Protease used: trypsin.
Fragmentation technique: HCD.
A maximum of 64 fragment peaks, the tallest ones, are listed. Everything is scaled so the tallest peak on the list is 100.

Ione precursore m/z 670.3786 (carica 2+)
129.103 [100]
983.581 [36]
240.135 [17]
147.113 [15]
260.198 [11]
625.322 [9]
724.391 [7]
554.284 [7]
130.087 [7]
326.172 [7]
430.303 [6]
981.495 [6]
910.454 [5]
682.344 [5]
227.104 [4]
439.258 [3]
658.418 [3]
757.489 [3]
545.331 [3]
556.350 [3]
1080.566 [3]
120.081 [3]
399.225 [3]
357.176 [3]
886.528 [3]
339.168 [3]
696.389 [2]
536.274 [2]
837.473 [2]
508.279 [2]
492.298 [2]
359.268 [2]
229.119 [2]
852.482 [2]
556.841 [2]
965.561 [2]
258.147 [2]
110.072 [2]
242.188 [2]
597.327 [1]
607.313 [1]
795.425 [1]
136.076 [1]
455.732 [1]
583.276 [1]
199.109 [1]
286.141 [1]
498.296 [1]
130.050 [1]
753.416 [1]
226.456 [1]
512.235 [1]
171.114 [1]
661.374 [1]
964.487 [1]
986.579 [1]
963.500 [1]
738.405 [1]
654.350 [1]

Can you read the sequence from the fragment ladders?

The precursor appears at m/z 670.3786 with charge 2+; its neutral mass is 1338.743 Da.

y series | from C-terminus | start H2O + H+ (19.018):
y1 147.113: +128.095 = K
y2 260.198: +113.085 = L/I
y3 359.268: +99.070 = V
y4 430.303: +71.035 = A
y5 545.331: +115.028 = D
y6 658.418: +113.087 = L/I
y7 757.489: +99.071 = V
y8 886.528: +129.039 = E
y9 983.581: +97.053 = P
Gap from the last y ion to MH+: 356.17 = a gap of unknown composition

b-ion ladder, read starting at the N-terminus, from a single proton (1.007):
b(n) 357.176: +356.169 = a gap of unknown composition
b(n) 583.276: +226.100 = tentatively E + P, order unknown
b(n) 682.344: +99.068 = V
b(n) 795.425: +113.081 = L/I
b(n) 910.454: +115.029 = D
b(n) 981.495: +71.041 = A
b(n) 1080.566: +99.071 = V
Gap between the last b ion and the whole peptide (MH+, less water): 241.17 = tentatively K + L/I, order unknown

That gives [356.169]PEVLDAVLK; these steps do not settle the rest. Read L as L or I.

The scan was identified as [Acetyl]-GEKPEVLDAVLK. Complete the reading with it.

The gap of 356.169 is [Acetyl]-GEK, calculated 356.170.
Its calculated mass is 1338.739 Da, and the precursor gives 1338.743.

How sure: secure, 99%
Matched peaks:
129.103: y1-H2O
130.087: y1-NH3
147.113: y1
242.188: y2-H2O
260.198: y2
286.141: internal-DAV
326.172: internal-PEV
339.168: b3-H2O
357.176: b3
359.268: y3
399.225: internal-VLDA
430.303: y4
439.258: internal-PEVL
455.732: b8++
492.298: y9++
545.331: y5
554.284: internal-PEVLD
556.350: y10++
583.276: b5
597.327: b11++
625.322: internal-PEVLDA
654.350: a6
658.418: y6
661.374: precursor-H2O++
682.344: b6
757.489: y7
795.425: b7
886.528: y8
910.454: b8
965.561: y9-H2O
981.495: b9
983.581: y9
1080.566: b10